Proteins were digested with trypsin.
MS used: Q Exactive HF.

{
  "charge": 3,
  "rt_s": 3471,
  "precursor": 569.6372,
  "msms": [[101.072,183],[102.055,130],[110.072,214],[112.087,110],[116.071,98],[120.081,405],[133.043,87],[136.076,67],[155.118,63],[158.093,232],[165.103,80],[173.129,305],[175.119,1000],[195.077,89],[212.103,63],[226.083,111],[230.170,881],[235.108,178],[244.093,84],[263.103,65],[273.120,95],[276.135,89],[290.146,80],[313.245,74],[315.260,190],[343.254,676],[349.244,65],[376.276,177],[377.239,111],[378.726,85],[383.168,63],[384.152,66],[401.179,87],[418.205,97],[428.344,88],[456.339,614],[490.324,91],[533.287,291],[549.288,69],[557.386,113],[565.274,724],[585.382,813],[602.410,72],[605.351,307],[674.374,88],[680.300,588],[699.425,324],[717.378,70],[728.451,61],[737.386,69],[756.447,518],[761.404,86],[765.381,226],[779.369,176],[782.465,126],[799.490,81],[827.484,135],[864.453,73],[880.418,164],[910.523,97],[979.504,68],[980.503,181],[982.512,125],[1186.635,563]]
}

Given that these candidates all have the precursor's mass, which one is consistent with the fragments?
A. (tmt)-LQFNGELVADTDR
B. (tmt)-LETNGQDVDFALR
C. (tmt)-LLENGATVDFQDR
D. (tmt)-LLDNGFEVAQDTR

Option C.

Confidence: 0.99
Annotation: {"immonium Q": 101.072, "immonium E": 102.055, "immonium R-NH3": 112.087, "immonium F": 120.081, "y1-NH3": 158.093, "y1": 175.119, "int. EN-H2O": 226.083, "cleaved tag": 230.170, "int. DF-CO": 235.108, "int. EN": 244.093, "int. DF": 263.103, "y2-NH3": 273.120, "int. FQ": 276.135, "y2": 290.146, "a1": 315.260, "b1": 343.254, "y3-NH3": 401.179, "y3": 418.205, "a2": 428.344, "b2": 456.339, "a3": 557.386, "y4": 565.274, "b3": 585.382, "y5": 680.300, "b4": 699.425, "a5": 728.451, "b5": 756.447, "y6": 779.369, "a6": 799.490, "b6": 827.484, "y7": 880.418, "b7-H2O": 910.523}
Likely co-fragmented peptide: (tmt)-FLDC(cam)VVR (2+), giving b2 490.324, y4 533.287, b3 605.351, y6 761.404, b4 765.381, b5 864.453